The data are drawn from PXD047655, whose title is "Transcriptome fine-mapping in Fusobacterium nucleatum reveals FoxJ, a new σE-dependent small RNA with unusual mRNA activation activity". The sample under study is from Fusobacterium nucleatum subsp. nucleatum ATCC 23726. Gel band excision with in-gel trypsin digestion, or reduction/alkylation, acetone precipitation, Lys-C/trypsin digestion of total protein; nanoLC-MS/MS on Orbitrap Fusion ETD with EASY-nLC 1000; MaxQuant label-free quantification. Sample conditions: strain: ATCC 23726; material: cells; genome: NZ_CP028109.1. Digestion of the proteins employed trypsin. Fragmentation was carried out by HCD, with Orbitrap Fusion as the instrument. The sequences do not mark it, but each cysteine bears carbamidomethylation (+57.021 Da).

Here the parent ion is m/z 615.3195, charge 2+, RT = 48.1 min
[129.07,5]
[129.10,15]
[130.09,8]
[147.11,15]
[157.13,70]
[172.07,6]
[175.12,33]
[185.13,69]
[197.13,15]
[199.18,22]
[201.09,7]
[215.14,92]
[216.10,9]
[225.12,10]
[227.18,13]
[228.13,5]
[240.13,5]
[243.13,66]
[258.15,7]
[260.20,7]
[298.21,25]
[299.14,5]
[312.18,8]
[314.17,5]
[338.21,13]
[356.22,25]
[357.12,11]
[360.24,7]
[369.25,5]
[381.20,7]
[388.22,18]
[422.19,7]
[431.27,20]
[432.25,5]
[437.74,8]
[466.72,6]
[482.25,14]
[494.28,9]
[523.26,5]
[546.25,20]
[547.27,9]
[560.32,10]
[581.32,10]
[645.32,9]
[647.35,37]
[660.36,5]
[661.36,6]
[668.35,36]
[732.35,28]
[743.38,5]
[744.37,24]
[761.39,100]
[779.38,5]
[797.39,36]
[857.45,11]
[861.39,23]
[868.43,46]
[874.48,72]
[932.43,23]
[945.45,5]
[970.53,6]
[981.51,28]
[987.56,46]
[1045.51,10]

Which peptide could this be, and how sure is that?
AILAESVSM(ox)HR
Est. probability: 0.99

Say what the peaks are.
175.12 y1, 312.18 y2, 546.25 y4, 645.32 y5, 732.35 y6, 861.39 y7, 932.43 y8, 466.72 y8++, 1045.51 y9, 523.26 y9++, 185.13 b2, 298.21 b3, 369.25 b4, 482.25 y4-CH4SO, 581.32 y5-CH4SO, 668.35 y6-CH4SO, 797.39 y7-CH4SO, 422.19 y7-H2O++, 868.43 y8-CH4SO, 981.51 y9-CH4SO, 157.13 a2, 314.17 int. LAE

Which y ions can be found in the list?
y1, y2, y4, y5, y6, y7, y8 and y9.

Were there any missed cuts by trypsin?
There are none.

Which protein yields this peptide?
Acetate kinase (ackA, Q8RED7), residues 298 to 308.

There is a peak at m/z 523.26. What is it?
That peak, m/z 523.26, is y9++: the last 9 residues (LAESVSMHR), charge 2+.